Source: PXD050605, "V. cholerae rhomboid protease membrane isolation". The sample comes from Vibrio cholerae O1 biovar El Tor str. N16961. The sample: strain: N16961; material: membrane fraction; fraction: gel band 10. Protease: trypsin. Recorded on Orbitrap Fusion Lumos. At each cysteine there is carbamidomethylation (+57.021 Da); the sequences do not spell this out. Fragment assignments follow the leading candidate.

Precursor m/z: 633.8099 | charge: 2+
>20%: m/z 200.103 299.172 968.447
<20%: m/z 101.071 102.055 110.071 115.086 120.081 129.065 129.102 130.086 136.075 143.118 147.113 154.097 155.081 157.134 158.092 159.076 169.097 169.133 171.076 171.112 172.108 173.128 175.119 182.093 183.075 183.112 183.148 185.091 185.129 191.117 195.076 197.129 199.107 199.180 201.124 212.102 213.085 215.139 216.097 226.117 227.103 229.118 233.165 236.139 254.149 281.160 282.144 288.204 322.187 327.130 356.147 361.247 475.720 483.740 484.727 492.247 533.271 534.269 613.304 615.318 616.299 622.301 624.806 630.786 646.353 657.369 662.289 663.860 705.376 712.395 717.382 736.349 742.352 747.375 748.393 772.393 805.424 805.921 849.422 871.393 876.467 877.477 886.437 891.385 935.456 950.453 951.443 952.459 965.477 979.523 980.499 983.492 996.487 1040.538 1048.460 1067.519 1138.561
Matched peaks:
175.119	y1
322.187	y2
613.304	y5
742.352	y6
871.393	y7
968.447	y8
484.727	y8(2+)
1067.519	y9
1138.561	y10
200.103	b2
299.172	b3
158.092	y1-NH3
475.720	y8-H2O(2+)
182.093	b2-H2O
183.075	b2-NH3
281.160	b3-H2O
282.144	b3-NH3
101.071	a1
172.108	a2
624.806	parent-H2O(2+)
143.118	internal AV-CO
169.133	internal VP-CO
171.112	internal AV
197.129	internal VP
199.107	internal PE-CO
227.103	internal PE
356.147	internal PEE
102.055	imm. E
120.081	imm. F
136.075	imm. Y
Peptide matches:
1. QAVPEEGYAFR | almost certain
PTMs: none; Molecular formula: C57H83N15O18; Error: +0.9 ppm; Matched intensity: 57%; Cleavages seen: 8 of 10; Source protein: GGDEF family protein (VC_A0080, Q9KN85); Protein positions: 244-254; Organism: Vibrio cholerae; Precursor neutral mass: 1265.605 Da; Residues the ladder does not order: G7-A9
Probable co-eluting peptide: IAVPNDPTNLGR, charge 2, m/z 633.84; its peaks: b2 185.129, y6 657.369, y7 772.393, y8 886.437, y9 983.492